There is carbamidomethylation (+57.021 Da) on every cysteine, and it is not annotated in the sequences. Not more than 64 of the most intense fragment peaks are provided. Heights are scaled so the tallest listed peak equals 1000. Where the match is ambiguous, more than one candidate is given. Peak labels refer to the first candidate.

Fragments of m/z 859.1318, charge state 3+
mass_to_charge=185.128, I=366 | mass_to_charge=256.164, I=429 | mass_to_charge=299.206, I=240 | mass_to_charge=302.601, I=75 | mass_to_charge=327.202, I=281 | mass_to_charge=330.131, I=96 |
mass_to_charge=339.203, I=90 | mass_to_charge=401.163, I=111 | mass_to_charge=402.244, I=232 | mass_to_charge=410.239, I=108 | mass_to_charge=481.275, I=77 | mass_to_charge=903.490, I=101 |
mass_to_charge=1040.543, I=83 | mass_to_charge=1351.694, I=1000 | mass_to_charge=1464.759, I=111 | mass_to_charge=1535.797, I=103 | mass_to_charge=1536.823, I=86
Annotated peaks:
402.24 → y3 +LNR
903.49 → y8
1351.69 → y12
1464.76 → y13 +L
1535.80 → y14 +A
185.13 → b2 +LA
256.16 → b3 +A
327.20 → b4 +A
1040.54 → b11
299.21 → a4
330.13 → internal VDD
401.16 → internal AVDD
Top candidate: LAAAITAVDDVALPVDHTLTADLNR
Est. probability: 90%
Modified residues: none
Chemical formula: C112H187N31O38
Calculated mass: 2574.3653 Da
Error: +3.2 ppm
Explained intensity: 88%

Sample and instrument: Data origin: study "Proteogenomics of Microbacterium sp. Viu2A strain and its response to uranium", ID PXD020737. Biological source: Microbacterium sp. Conditions of this sample: strain: Viu2A. Protease for the digest: trypsin. Measured on Q Exactive HF.